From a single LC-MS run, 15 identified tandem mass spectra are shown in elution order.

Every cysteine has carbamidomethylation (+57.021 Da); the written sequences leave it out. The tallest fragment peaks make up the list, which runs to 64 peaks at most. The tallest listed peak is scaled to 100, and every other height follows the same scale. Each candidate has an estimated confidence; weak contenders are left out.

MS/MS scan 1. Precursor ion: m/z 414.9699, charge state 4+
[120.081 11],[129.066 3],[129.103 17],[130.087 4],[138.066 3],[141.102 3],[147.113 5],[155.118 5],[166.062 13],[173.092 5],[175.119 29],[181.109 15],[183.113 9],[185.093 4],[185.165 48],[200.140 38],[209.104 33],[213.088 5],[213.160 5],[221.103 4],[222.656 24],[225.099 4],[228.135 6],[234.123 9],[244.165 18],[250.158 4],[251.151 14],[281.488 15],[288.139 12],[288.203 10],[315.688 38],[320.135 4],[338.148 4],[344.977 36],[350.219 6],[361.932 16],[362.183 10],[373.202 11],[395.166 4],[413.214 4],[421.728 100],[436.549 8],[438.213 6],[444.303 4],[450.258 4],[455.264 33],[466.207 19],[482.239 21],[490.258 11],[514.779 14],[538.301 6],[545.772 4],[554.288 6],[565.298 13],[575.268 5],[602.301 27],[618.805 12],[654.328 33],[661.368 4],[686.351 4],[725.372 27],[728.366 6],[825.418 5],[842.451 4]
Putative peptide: VLHAEQHPDADRLR [confident]
Formula: C70H113N25O22
Ions assigned:
[120.081 11] ?,[129.066 3] ?,[129.103 17] ?,[130.087 4] ?,[138.066 3] ?,[141.102 3] ?,[147.113 5] ?,[155.118 5] ?,[166.062 13] ?,[173.092 5] ?,[175.119 29] y1,[181.109 15] int. HA-CO,[183.113 9] ?,[185.093 4] int. PD-CO,[185.165 48] a2,[200.140 38] ?,[209.104 33] int. HA,[213.088 5] int. PD,[213.160 5] b2,[221.103 4] ?,[222.656 24] y3^2+,[225.099 4] ?,[228.135 6] ?,[234.123 9] ?,[244.165 18] ?,[250.158 4] ?,[251.151 14] int. LH,[281.488 15] y7^3+,[288.139 12] ?,[288.203 10] y2,[315.688 38] y5^2+,[320.135 4] int. HAE-H2O,[338.148 4] int. HAE,[344.977 36] ?,[350.219 6] b3,[361.932 16] y12^4+,[362.183 10] y12^4+ 13C,[373.202 11] y6^2+,[395.166 4] int. EQH,[413.214 4] y7-NH3^2+,[421.728 100] y7^2+,[436.549 8] y11^3+,[438.213 6] ?,[444.303 4] y3,[450.258 4] ?,[455.264 33] ?,[466.207 19] int. HAEQ,[482.239 21] y12^3+,[490.258 11] y8^2+,[514.779 14] ?,[538.301 6] ?,[545.772 4] y9-NH3^2+,[554.288 6] y9^2+,[565.298 13] ?,[575.268 5] ?,[602.301 27] ?,[618.805 12] y10^2+,[654.328 33] y11^2+,[661.368 4] ?,[686.351 4] ?,[725.372 27] ?,[728.366 6] y6-NH3,[825.418 5] y7-NH3,[842.451 4] y7

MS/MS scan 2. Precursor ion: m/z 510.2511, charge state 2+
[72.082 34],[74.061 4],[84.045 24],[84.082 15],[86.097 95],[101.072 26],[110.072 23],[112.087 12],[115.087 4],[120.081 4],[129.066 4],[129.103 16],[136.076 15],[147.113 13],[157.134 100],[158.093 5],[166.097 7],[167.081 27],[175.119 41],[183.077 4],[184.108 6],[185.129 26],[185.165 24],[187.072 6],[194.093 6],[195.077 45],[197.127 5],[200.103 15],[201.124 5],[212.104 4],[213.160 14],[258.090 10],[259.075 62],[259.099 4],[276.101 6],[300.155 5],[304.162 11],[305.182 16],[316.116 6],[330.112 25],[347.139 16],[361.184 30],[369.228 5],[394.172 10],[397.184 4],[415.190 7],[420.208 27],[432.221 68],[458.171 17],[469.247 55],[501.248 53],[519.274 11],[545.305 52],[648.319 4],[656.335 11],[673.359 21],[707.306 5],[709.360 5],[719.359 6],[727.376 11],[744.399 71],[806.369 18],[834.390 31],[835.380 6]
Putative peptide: QM(+15.99)AQIAGER [confident]
Formula: C40H70N14O15S
Ions assigned:
[72.082 34] ?,[74.061 4] ?,[84.045 24] immonium E-H2O,[84.082 15] ?,[86.097 95] immonium L/I,[101.072 26] a1,[110.072 23] ?,[112.087 12] immonium R-NH3,[115.087 4] ?,[120.081 4] ?,[129.066 4] int. AG,[129.103 16] ?,[136.076 15] ?,[147.113 13] ?,[157.134 100] int. IA-CO,[158.093 5] y1-NH3,[166.097 7] ?,[167.081 27] ?,[175.119 41] y1,[183.077 4] ?,[184.108 6] ?,[185.129 26] int. IA,[185.165 24] ?,[187.072 6] int. GE,[194.093 6] ?,[195.077 45] ?,[197.127 5] ?,[200.103 15] int. AQ,[201.124 5] ?,[212.104 4] b2-CH4SO,[213.160 14] ?,[258.090 10] b2-H2O,[259.075 62] b2-NH3,[259.099 4] ?,[276.101 6] b2,[300.155 5] ?,[304.162 11] y2,[305.182 16] ?,[316.116 6] ?,[330.112 25] b3-NH3,[347.139 16] b3,[361.184 30] y3,[369.228 5] ?,[394.172 10] ?,[397.184 4] ?,[415.190 7] y4-NH3,[420.208 27] ?,[432.221 68] y4,[458.171 17] b4-NH3,[469.247 55] ?,[501.248 53] precursor-H2O^2+,[519.274 11] ?,[545.305 52] y5,[648.319 4] ?,[656.335 11] y6-NH3,[673.359 21] y6,[707.306 5] ?,[709.360 5] ?,[719.359 6] ?,[727.376 11] y7-NH3,[744.399 71] y7,[806.369 18] ?,[834.390 31] ?,[835.380 6] ?

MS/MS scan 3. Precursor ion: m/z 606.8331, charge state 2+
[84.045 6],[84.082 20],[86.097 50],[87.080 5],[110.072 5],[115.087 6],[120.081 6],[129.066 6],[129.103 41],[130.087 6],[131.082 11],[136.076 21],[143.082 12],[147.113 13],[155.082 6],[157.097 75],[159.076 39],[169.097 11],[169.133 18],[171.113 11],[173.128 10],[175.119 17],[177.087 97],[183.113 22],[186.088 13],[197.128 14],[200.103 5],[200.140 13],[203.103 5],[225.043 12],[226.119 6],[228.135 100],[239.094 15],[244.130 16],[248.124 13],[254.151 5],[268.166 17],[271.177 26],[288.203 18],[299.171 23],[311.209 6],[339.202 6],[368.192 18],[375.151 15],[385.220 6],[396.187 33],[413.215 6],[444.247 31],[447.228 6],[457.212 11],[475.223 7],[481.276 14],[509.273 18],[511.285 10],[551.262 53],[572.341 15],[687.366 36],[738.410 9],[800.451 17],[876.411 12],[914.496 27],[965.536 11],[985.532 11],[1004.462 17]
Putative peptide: VGAANLDKPVASA [confident]
Formula: C52H89N15O18
Ions assigned:
[84.045 6] ?,[84.082 20] immonium K-NH3,[86.097 50] immonium L/I,[87.080 5] ?,[110.072 5] ?,[115.087 6] int. AA-CO,[120.081 6] ?,[129.066 6] int. GA,[129.103 41] a2,[130.087 6] ?,[131.082 11] ?,[136.076 21] ?,[143.082 12] int. AA,[147.113 13] ?,[155.082 6] ?,[157.097 75] b2,[159.076 39] y2-H2O,[169.097 11] ?,[169.133 18] int. PV-CO,[171.113 11] int. VA,[173.128 10] ?,[175.119 17] ?,[177.087 97] y2,[183.113 22] ?,[186.088 13] int. AN,[197.128 14] int. PV,[200.103 5] int. GAA,[200.140 13] a3,[203.103 5] ?,[225.043 12] ?,[226.119 6] ?,[228.135 100] b3,[239.094 15] ?,[244.130 16] int. DK,[248.124 13] y3,[254.151 5] ?,[268.166 17] ?,[271.177 26] a4,[288.203 18] ?,[299.171 23] b4,[311.209 6] ?,[339.202 6] ?,[368.192 18] ?,[375.151 15] ?,[385.220 6] a5,[396.187 33] b5-NH3,[413.215 6] b5,[444.247 31] y5,[447.228 6] ?,[457.212 11] ?,[475.223 7] ?,[481.276 14] ?,[509.273 18] b6-NH3,[511.285 10] ?,[551.262 53] ?,[572.341 15] y6,[687.366 36] y7,[738.410 9] ?,[800.451 17] y8,[876.411 12] ?,[914.496 27] y9,[965.536 11] b10,[985.532 11] y10,[1004.462 17] ?
Likely also present: IPGAGTEDELGR, 2+, precursor 607.80. Ions: y1 175.119, b3 268.166, b4 339.202, y8 876.411, y10 1004.462

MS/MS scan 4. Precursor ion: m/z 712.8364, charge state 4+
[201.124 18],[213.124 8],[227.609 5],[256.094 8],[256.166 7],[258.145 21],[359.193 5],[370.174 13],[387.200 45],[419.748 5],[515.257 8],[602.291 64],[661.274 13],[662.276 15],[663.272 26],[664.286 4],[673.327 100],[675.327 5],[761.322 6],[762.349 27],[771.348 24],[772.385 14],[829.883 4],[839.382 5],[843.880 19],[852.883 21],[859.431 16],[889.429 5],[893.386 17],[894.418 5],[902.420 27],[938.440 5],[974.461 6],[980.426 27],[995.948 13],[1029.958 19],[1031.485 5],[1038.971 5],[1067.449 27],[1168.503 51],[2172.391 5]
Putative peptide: AAIVHSSTTYGHDNSYVADSVASQPDR [fairly confident]
Formula: C120H182N36O45
Ions assigned:
[201.124 18] ?,[213.124 8] ?,[227.609 5] ?,[256.094 8] ?,[256.166 7] b3,[258.145 21] int. SVA,[359.193 5] ?,[370.174 13] y3-NH3,[387.200 45] y3,[419.748 5] ?,[515.257 8] y4,[602.291 64] y5,[661.274 13] ?,[662.276 15] ?,[663.272 26] ?,[664.286 4] ?,[673.327 100] y6,[675.327 5] ?,[761.322 6] ?,[762.349 27] b15-H2O^2+,[771.348 24] b15^2+,[772.385 14] y7,[829.883 4] ?,[839.382 5] ?,[843.880 19] b16-H2O^2+,[852.883 21] b16^2+,[859.431 16] y8,[889.429 5] ?,[893.386 17] ?,[894.418 5] ?,[902.420 27] b17^2+,[938.440 5] ?,[974.461 6] y9,[980.426 27] ?,[995.948 13] ?,[1029.958 19] b20-H2O^2+,[1031.485 5] ?,[1038.971 5] b20^2+,[1067.449 27] ?,[1168.503 51] ?,[2172.391 5] ?

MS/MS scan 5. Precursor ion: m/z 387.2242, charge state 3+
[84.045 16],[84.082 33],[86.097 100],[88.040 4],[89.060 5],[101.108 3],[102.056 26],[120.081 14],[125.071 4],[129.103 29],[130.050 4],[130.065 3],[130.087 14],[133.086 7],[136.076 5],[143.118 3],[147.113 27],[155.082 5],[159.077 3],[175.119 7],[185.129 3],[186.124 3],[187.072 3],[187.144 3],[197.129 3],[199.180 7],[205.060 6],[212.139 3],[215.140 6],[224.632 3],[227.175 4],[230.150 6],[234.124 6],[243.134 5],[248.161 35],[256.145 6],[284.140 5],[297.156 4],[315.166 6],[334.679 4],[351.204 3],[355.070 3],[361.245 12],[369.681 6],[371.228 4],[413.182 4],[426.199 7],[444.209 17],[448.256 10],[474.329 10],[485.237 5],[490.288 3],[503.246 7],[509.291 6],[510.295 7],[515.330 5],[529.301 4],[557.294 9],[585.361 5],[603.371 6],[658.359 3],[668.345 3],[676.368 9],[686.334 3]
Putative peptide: KGEEIELITK [confident]
Formula: C51H90N12O18
Ions assigned:
[84.045 16] immonium E-H2O,[84.082 33] immonium K-NH3,[86.097 100] immonium L/I,[88.040 4] ?,[89.060 5] ?,[101.108 3] a1,[102.056 26] immonium E,[120.081 14] ?,[125.071 4] ?,[129.103 29] y1-H2O,[130.050 4] ?,[130.065 3] ?,[130.087 14] y1-NH3,[133.086 7] ?,[136.076 5] ?,[143.118 3] ?,[147.113 27] y1,[155.082 5] ?,[159.077 3] int. GE-CO,[175.119 7] ?,[185.129 3] ?,[186.124 3] b2,[187.072 3] int. GE,[187.144 3] int. IT-CO,[197.129 3] int. IT-H2O,[199.180 7] int. LI-CO,[205.060 6] ?,[212.139 3] ?,[215.140 6] int. IT,[224.632 3] ?,[227.175 4] int. LI,[230.150 6] y2-H2O,[234.124 6] ?,[243.134 5] int. EI,[248.161 35] y2,[256.145 6] ?,[284.140 5] ?,[297.156 4] b3-H2O,[315.166 6] b3,[334.679 4] ?,[351.204 3] ?,[355.070 3] ?,[361.245 12] y3,[369.681 6] ?,[371.228 4] ?,[413.182 4] ?,[426.199 7] b4-H2O,[444.209 17] b4,[448.256 10] ?,[474.329 10] y4,[485.237 5] ?,[490.288 3] ?,[503.246 7] ?,[509.291 6] ?,[510.295 7] ?,[515.330 5] ?,[529.301 4] a5,[557.294 9] b5,[585.361 5] y5-H2O,[603.371 6] y5,[658.359 3] ?,[668.345 3] ?,[676.368 9] ?,[686.334 3] b6

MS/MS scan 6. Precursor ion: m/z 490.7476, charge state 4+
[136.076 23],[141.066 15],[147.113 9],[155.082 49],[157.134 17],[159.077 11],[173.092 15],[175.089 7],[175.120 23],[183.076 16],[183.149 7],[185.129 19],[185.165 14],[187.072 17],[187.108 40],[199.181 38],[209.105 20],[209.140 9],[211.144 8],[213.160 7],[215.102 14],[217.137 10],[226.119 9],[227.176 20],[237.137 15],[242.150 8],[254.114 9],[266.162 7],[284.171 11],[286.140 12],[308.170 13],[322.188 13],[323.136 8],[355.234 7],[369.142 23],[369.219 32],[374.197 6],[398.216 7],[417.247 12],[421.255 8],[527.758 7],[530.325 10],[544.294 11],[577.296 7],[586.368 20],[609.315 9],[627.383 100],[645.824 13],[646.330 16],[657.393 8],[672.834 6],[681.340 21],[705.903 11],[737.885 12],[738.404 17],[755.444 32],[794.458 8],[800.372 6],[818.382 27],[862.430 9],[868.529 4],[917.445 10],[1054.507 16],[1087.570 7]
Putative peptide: EAADVLAHVHVGDTFNHK [confident]
Formula: C86H130N26O27
Ions assigned:
[136.076 23] ?,[141.066 15] ?,[147.113 9] y1,[155.082 49] ?,[157.134 17] ?,[159.077 11] ?,[173.092 15] a2,[175.089 7] ?,[175.120 23] ?,[183.076 16] b2-H2O,[183.149 7] ?,[185.129 19] ?,[185.165 14] ?,[187.072 17] ?,[187.108 40] ?,[199.181 38] ?,[209.105 20] ?,[209.140 9] ?,[211.144 8] ?,[213.160 7] ?,[215.102 14] ?,[217.137 10] ?,[226.119 9] ?,[227.176 20] ?,[237.137 15] ?,[242.150 8] ?,[254.114 9] b3-H2O,[266.162 7] y2-H2O,[284.171 11] y2,[286.140 12] int. ADV,[308.170 13] int. AHV,[322.188 13] int. LAH,[323.136 8] ?,[355.234 7] ?,[369.142 23] b4-H2O,[369.219 32] ?,[374.197 6] int. HVH,[398.216 7] y3,[417.247 12] ?,[421.255 8] int. VLAH,[527.758 7] y9^2+,[530.325 10] ?,[544.294 11] ?,[577.296 7] y10^2+,[586.368 20] ?,[609.315 9] ?,[627.383 100] ?,[645.824 13] y11^2+,[646.330 16] y5,[657.393 8] ?,[672.834 6] y12-NH3^2+,[681.340 21] y12^2+,[705.903 11] ?,[737.885 12] y13^2+,[738.404 17] ?,[755.444 32] ?,[794.458 8] ?,[800.372 6] y7-H2O,[818.382 27] y7,[862.430 9] ?,[868.529 4] ?,[917.445 10] y8,[1054.507 16] y9,[1087.570 7] ?

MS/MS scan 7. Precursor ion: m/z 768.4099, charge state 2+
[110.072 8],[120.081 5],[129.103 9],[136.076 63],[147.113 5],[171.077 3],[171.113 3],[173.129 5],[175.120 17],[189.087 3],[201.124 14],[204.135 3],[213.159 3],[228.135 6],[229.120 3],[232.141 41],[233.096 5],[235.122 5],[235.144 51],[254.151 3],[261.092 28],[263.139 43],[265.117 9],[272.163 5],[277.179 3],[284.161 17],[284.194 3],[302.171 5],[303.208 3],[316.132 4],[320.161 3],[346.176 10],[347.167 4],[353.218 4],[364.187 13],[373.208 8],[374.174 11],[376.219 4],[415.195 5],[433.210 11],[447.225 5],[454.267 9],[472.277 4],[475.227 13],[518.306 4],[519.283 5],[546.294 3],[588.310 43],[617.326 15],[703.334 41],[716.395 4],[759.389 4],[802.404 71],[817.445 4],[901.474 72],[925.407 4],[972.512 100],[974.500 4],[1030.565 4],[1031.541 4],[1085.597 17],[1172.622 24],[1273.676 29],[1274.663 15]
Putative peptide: VYTSLAVVDIQDGR [confident]
Formula: C67H110N18O23
Ions assigned:
[110.072 8] ?,[120.081 5] ?,[129.103 9] ?,[136.076 63] immonium Y,[147.113 5] ?,[171.077 3] int. TS-H2O,[171.113 3] int. AV,[173.129 5] int. SL-CO,[175.120 17] y1,[189.087 3] int. TS,[201.124 14] int. SL,[204.135 3] ?,[213.159 3] ?,[228.135 6] ?,[229.120 3] int. DI,[232.141 41] y2,[233.096 5] ?,[235.122 5] ?,[235.144 51] a2,[254.151 3] int. SLA-H2O,[261.092 28] ?,[263.139 43] b2,[265.117 9] int. YT,[272.163 5] int. SLA,[277.179 3] ?,[284.161 17] int. TSL-H2O,[284.194 3] ?,[302.171 5] int. TSL,[303.208 3] ?,[316.132 4] ?,[320.161 3] ?,[346.176 10] b3-H2O,[347.167 4] y3,[353.218 4] ?,[364.187 13] b3,[373.208 8] int. TSLA,[374.174 11] ?,[376.219 4] ?,[415.195 5] ?,[433.210 11] b4-H2O,[447.225 5] ?,[454.267 9] ?,[472.277 4] ?,[475.227 13] y4,[518.306 4] ?,[519.283 5] ?,[546.294 3] b5-H2O,[588.310 43] y5,[617.326 15] b6-H2O,[703.334 41] y6,[716.395 4] b7-H2O,[759.389 4] ?,[802.404 71] y7,[817.445 4] ?,[901.474 72] y8,[925.407 4] ?,[972.512 100] y9,[974.500 4] ?,[1030.565 4] ?,[1031.541 4] ?,[1085.597 17] y10,[1172.622 24] y11,[1273.676 29] y12,[1274.663 15] ?

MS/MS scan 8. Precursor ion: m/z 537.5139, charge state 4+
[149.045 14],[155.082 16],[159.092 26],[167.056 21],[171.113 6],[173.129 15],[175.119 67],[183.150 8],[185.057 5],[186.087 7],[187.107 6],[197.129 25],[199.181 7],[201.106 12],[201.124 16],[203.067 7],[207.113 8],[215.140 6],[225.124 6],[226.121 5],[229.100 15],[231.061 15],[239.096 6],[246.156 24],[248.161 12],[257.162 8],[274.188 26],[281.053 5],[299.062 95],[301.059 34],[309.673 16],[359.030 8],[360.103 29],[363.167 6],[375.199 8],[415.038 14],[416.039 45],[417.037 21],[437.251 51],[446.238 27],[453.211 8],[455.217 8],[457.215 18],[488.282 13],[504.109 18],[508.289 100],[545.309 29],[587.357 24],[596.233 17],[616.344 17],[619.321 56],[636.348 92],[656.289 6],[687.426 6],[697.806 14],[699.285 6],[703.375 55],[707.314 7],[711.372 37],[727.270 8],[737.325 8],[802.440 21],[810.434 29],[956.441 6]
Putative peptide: DDEVHMKPMIDTVQAYVR [confident]
Formula: C92H147N25O30S2
Ions assigned:
[149.045 14] ?,[155.082 16] ?,[159.092 26] ?,[167.056 21] ?,[171.113 6] ?,[173.129 15] ?,[175.119 67] y1,[183.150 8] ?,[185.057 5] ?,[186.087 7] ?,[187.107 6] ?,[197.129 25] ?,[199.181 7] ?,[201.106 12] ?,[201.124 16] ?,[203.067 7] a2,[207.113 8] ?,[215.140 6] ?,[225.124 6] ?,[226.121 5] ?,[229.100 15] ?,[231.061 15] b2,[239.096 6] ?,[246.156 24] ?,[248.161 12] ?,[257.162 8] y2-NH3,[274.188 26] y2,[281.053 5] ?,[299.062 95] ?,[301.059 34] ?,[309.673 16] ?,[359.030 8] ?,[360.103 29] b3,[363.167 6] int. QAY,[375.199 8] ?,[415.038 14] ?,[416.039 45] ?,[417.037 21] ?,[437.251 51] y3,[446.238 27] ?,[453.211 8] ?,[455.217 8] ?,[457.215 18] int. PMID,[488.282 13] ?,[504.109 18] ?,[508.289 100] y4,[545.309 29] ?,[587.357 24] ?,[596.233 17] b5,[616.344 17] ?,[619.321 56] y5-NH3,[636.348 92] y5,[656.289 6] b11^2+,[687.426 6] ?,[697.806 14] b12-H2O^2+,[699.285 6] ?,[703.375 55] ?,[707.314 7] ?,[711.372 37] ?,[727.270 8] b6,[737.325 8] ?,[802.440 21] ?,[810.434 29] ?,[956.441 6] ?

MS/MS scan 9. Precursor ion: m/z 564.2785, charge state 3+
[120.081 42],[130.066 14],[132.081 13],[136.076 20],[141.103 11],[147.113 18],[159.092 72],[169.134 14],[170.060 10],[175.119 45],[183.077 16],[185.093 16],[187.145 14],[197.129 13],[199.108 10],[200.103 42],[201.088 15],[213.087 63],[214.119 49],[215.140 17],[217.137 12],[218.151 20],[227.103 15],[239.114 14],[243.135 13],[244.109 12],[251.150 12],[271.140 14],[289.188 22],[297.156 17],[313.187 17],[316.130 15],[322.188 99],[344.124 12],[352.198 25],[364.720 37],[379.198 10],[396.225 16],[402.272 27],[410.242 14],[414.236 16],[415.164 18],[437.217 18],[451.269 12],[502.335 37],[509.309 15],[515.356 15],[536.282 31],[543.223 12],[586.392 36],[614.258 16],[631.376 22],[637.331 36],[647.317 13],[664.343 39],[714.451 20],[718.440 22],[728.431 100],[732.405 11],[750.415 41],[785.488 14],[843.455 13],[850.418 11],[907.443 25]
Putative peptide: AQAELEAAGWQVDFR [confident]
Formula: C75H111N21O24
Ions assigned:
[120.081 42] immonium F,[130.066 14] ?,[132.081 13] ?,[136.076 20] ?,[141.103 11] ?,[147.113 18] ?,[159.092 72] immonium W,[169.134 14] ?,[170.060 10] ?,[175.119 45] y1,[183.077 16] b2-NH3,[185.093 16] ?,[187.145 14] ?,[197.129 13] ?,[199.108 10] ?,[200.103 42] b2,[201.088 15] ?,[213.087 63] ?,[214.119 49] ?,[215.140 17] ?,[217.137 12] ?,[218.151 20] ?,[227.103 15] ?,[239.114 14] ?,[243.135 13] ?,[244.109 12] ?,[251.150 12] ?,[271.140 14] b3,[289.188 22] ?,[297.156 17] ?,[313.187 17] ?,[316.130 15] ?,[322.188 99] y2,[344.124 12] ?,[352.198 25] ?,[364.720 37] ?,[379.198 10] ?,[396.225 16] ?,[402.272 27] ?,[410.242 14] ?,[414.236 16] ?,[415.164 18] ?,[437.217 18] y3,[451.269 12] ?,[502.335 37] ?,[509.309 15] ?,[515.356 15] ?,[536.282 31] y4,[543.223 12] ?,[586.392 36] ?,[614.258 16] ?,[631.376 22] ?,[637.331 36] ?,[647.317 13] y5-NH3,[664.343 39] y5,[714.451 20] ?,[718.440 22] ?,[728.431 100] ?,[732.405 11] ?,[750.415 41] ?,[785.488 14] ?,[843.455 13] ?,[850.418 11] y6,[907.443 25] y7
Likely also present: LTHVADLPDPETLIR, 3+, precursor 563.98. Ions: b2 215.140, b3 352.198, b4 451.269, y4 502.335, y5 631.376, b6 637.331, y6 728.431, b7 750.415, y7 843.455

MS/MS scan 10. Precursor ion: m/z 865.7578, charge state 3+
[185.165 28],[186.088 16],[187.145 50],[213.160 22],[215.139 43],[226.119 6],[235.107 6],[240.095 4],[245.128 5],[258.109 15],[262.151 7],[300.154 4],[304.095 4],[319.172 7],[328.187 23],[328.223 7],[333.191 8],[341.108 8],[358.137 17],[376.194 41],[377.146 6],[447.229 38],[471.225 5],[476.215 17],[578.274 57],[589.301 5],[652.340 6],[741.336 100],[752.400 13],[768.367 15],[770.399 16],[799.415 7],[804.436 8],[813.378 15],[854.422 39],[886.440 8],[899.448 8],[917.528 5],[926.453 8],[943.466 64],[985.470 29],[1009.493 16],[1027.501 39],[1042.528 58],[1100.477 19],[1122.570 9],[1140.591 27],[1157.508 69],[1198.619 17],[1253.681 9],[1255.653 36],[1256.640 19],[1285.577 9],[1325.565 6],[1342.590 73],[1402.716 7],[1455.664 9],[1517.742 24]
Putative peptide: TILGEQGAEQLLGQGDMLYMAGGSR [confident]
Formula: C109H179N31O38S2
Ions assigned:
[185.165 28] ?,[186.088 16] int. QG,[187.145 50] a2,[213.160 22] ?,[215.139 43] b2,[226.119 6] ?,[235.107 6] ?,[240.095 4] ?,[245.128 5] y2-NH3,[258.109 15] int. EQ,[262.151 7] y2,[300.154 4] int. LGE,[304.095 4] int. GDM,[319.172 7] y3,[328.187 23] ?,[328.223 7] b3,[333.191 8] ?,[341.108 8] ?,[358.137 17] int. GQGD,[376.194 41] y4,[377.146 6] ?,[447.229 38] y5,[471.225 5] ?,[476.215 17] ?,[578.274 57] y6,[589.301 5] ?,[652.340 6] ?,[741.336 100] y7,[752.400 13] b8-H2O,[768.367 15] ?,[770.399 16] b8,[799.415 7] ?,[804.436 8] ?,[813.378 15] ?,[854.422 39] y8,[886.440 8] ?,[899.448 8] b9,[917.528 5] ?,[926.453 8] ?,[943.466 64] ?,[985.470 29] y9,[1009.493 16] b10-H2O,[1027.501 39] b10,[1042.528 58] ?,[1100.477 19] y10,[1122.570 9] b11-H2O,[1140.591 27] b11,[1157.508 69] y11,[1198.619 17] ?,[1253.681 9] b12,[1255.653 36] ?,[1256.640 19] ?,[1285.577 9] y12,[1325.565 6] y13-NH3,[1342.590 73] y13,[1402.716 7] ?,[1455.664 9] y14,[1517.742 24] ?
Likely also present: IVDFGGVVGSFYLNSR, 2+, precursor 865.45. Ions: b2 213.160, b3 328.187, b6 589.301, y5 652.340, y6 799.415, y7 886.440, y8 943.466, y9 1042.528, y11 1198.619, y13 1402.716, y14 1517.742

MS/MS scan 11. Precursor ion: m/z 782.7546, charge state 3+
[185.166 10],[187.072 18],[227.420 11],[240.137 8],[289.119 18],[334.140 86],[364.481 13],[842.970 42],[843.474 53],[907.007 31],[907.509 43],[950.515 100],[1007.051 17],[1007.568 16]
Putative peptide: DAFLSGAPMFSTLARPWILPR [fairly confident]
Formula: C110H168N28O27S
Ions assigned:
[185.166 10] ?,[187.072 18] b2,[227.420 11] ?,[240.137 8] ?,[289.119 18] ?,[334.140 86] b3,[364.481 13] ?,[842.970 42] y14^2+,[843.474 53] y14^2+ 13C,[907.007 31] y16^2+,[907.509 43] y16^2+ 13C,[950.515 100] y17^2+,[1007.051 17] y18^2+,[1007.568 16] ?

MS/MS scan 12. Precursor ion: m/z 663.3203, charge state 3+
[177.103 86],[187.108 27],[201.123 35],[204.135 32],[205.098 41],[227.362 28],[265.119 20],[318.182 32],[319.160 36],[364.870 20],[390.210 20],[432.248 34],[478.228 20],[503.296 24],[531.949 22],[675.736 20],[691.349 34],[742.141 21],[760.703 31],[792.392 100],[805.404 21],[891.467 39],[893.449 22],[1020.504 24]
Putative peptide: GFLMADGIYEVTCVLDGK [confident]
Formula: C88H138N20O28S2
Ions assigned:
[177.103 86] a2,[187.108 27] y2-NH3,[201.123 35] int. VT,[204.135 32] y2,[205.098 41] b2,[227.362 28] ?,[265.119 20] ?,[318.182 32] b3,[319.160 36] y3,[364.870 20] ?,[390.210 20] ?,[432.248 34] y4,[478.228 20] ?,[503.296 24] ?,[531.949 22] ?,[675.736 20] ?,[691.349 34] y6,[742.141 21] ?,[760.703 31] ?,[792.392 100] y7,[805.404 21] b8,[891.467 39] y8,[893.449 22] ?,[1020.504 24] y9

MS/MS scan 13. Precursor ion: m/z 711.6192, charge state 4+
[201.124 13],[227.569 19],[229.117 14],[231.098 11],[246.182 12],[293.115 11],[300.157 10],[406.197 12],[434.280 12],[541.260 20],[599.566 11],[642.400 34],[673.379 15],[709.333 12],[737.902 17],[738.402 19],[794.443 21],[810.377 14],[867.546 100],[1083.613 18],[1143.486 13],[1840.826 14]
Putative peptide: NPDLTWTEADLIEYVTDPKPWLVK [fairly confident]
Formula: C133H199N29O40
Ions assigned:
[201.124 13] int. VT,[227.569 19] ?,[229.117 14] int. DL,[231.098 11] int. TE,[246.182 12] y2,[293.115 11] int. EY,[300.157 10] int. ADL,[406.197 12] int. IEY,[434.280 12] y7^2+,[541.260 20] b5,[599.566 11] ?,[642.400 34] y5,[673.379 15] y11^2+,[709.333 12] b6-H2O,[737.902 17] y12^2+,[738.402 19] y12^2+ 13C,[794.443 21] y13^2+,[810.377 14] b7-H2O,[867.546 100] y7,[1083.613 18] y9,[1143.486 13] b10,[1840.826 14] ?

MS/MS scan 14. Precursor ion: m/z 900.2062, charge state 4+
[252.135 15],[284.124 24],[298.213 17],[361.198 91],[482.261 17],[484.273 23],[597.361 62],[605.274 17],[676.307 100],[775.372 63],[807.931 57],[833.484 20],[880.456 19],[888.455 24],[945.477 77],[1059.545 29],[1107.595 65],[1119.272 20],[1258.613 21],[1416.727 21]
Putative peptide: AILEGLPADVVTFNQETDVDVLAQNGLVAEDWR [fairly confident]
Formula: C159H249N41O54
Ions assigned:
[252.135 15] ?,[284.124 24] int. PAD,[298.213 17] b3,[361.198 91] y2,[482.261 17] int. PADVV,[484.273 23] b5,[597.361 62] b6,[605.274 17] y4,[676.307 100] y5,[775.372 63] y6,[807.931 57] ?,[833.484 20] ?,[880.456 19] ?,[888.455 24] y7,[945.477 77] y8,[1059.545 29] ?,[1107.595 65] ?,[1119.272 20] ?,[1258.613 21] y11,[1416.727 21] ?

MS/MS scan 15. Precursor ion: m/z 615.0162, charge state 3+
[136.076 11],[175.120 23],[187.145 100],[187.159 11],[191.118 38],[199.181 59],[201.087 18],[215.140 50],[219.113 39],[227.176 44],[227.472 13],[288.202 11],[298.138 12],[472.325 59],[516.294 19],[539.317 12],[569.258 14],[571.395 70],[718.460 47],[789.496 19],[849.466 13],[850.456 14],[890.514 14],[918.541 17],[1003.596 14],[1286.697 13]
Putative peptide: TLAGLTPAEAEAFVALLR [confident]
Formula: C84H139N21O25
Ions assigned:
[136.076 11] ?,[175.120 23] y1,[187.145 100] a2,[187.159 11] ?,[191.118 38] int. AF-CO,[199.181 59] int. LL-CO,[201.087 18] int. AE,[215.140 50] b2,[219.113 39] int. AF,[227.176 44] int. LL,[227.472 13] ?,[288.202 11] y2,[298.138 12] int. PAE,[472.325 59] y4,[516.294 19] ?,[539.317 12] b6-H2O,[569.258 14] int. PAEAEA,[571.395 70] y5,[718.460 47] y6,[789.496 19] y7,[849.466 13] ?,[850.456 14] ?,[890.514 14] ?,[918.541 17] y8,[1003.596 14] ?,[1286.697 13] y12

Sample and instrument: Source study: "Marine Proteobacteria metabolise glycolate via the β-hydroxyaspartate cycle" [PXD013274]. This sample is of Paracoccus denitrificans PD1222 origin. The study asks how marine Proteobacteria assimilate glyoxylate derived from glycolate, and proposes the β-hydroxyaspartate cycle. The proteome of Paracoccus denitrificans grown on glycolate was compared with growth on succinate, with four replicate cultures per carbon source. Recorded for this sample: strain: PD1222; material: cells; time: mid-exponential phase; extract: SDS lysate, tryptic peptides (SP3). Proteins were digested with trypsin. The measurements were made on Q Exactive.